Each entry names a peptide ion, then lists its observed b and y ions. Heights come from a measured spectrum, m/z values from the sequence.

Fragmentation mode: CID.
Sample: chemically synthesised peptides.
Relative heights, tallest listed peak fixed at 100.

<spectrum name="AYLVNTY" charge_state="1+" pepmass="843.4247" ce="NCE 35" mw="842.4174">
<mz>283.129 348.192 397.172 447.260 496.240 561.303 609.324 662.351</mz>
<intensity>2.0 15.0 5.0 16.0 8.0 12.0 8.0 100.0</intensity>
<ion>"y2" "b3" "y3" "b4" "y4" "b5" "y5" "b6"</ion>
</spectrum>

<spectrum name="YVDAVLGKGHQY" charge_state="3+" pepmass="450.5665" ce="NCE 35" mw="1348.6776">
<mz>263.139 486.767 520.780 544.280 593.814 689.337</mz>
<intensity>8.0 2.0 1.0 100.0 10.0 2.0</intensity>
<ion>"b2" "y9^2" "b10^2" "y10^2" "y11^2" "y6"</ion>
</spectrum>

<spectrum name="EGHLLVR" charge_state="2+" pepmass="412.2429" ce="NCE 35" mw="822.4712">
<mz>175.119 187.071 250.681 274.187 275.653 319.211 324.130 325.187 347.722 387.271 437.214 500.355 550.298 637.414 649.367</mz>
<intensity>14.0 2.0 2.0 19.0 4.0 100.0 14.0 2.0 18.0 41.0 7.0 31.0 5.0 3.0 5.0</intensity>
<ion>"y1" "b2" "y4^2" "y2" "b5^2" "y5^2" "b3" "b6^2" "y6^2" "y3" "b4" "y4" "b5" "y5" "b6"</ion>
</spectrum>

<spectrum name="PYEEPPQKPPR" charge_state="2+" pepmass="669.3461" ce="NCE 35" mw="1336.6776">
<mz>261.123 272.172 361.719 369.224 390.166 410.245 474.767 497.319 519.209 539.288 616.261 620.820 625.378 722.431 819.484 841.373 948.526 969.468 1077.569 1240.632</mz>
<intensity>10.0 1.0 3.0 20.0 11.0 17.0 2.0 5.0 30.0 6.0 4.0 9.0 2.0 8.0 100.0 4.0 14.0 15.0 14.0 2.0</intensity>
<ion>"b2" "y2" "y6^2" "y3" "b3" "y7^2" "y8^2" "y4" "b4" "y9^2" "b5" "y10^2" "y5" "y6" "y7" "b7" "y8" "b8" "y9" "y10"</ion>
</spectrum>